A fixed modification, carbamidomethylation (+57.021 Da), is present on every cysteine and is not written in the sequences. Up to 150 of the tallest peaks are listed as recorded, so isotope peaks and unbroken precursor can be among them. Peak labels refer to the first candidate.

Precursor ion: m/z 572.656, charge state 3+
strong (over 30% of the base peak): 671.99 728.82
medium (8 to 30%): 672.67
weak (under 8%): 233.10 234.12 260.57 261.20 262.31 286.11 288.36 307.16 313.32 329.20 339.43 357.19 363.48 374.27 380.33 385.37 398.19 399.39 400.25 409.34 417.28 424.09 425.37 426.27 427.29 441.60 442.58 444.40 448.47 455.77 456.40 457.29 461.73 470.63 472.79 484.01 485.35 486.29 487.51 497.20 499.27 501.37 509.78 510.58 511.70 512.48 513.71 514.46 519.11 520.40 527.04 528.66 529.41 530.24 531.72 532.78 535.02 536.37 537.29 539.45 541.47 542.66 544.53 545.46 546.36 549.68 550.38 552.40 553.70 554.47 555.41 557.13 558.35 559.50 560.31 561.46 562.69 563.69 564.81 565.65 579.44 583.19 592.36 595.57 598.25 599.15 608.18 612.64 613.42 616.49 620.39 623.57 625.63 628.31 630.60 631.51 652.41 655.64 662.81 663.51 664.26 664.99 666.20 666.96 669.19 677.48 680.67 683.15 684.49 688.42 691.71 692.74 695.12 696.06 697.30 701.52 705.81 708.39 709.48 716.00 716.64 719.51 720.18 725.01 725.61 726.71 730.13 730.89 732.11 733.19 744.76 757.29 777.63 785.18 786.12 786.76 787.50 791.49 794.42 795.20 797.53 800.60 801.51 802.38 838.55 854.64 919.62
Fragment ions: y4 at 541.47, y11(2+) at 671.99, y12(2+) at 728.82, y12(3+) at 486.29, y13(2+) at 785.18, b2 at 261.20, y12-H2O(2+) at 719.51, a2 at 233.10, y4 isotope at 542.66
Peptide: FIIPNIVKYSPHCK
Match confidence: highly likely
Monoisotopic mass: 1714.9229 Da
Intensity explained: 62%
Backbone bonds with an ion: 4 of 13
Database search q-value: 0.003
Protein's organism: Mus musculus
Observed mass: 1714.946 Da

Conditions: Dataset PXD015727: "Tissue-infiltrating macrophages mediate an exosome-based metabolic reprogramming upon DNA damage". The sample under study is from Mus musculus. The sample: run type: fraction series; material: bone marrow-derived macrophage conditioned medium; medium: serum-free medium; time: 24 hours culture; extract: SDS-PAGE gel slices, in-gel trypsin digest. Digested with trypsin. Instrument for these spectra: LTQ Orbitrap. MS2 resolution: low (0.5 m/z tolerance).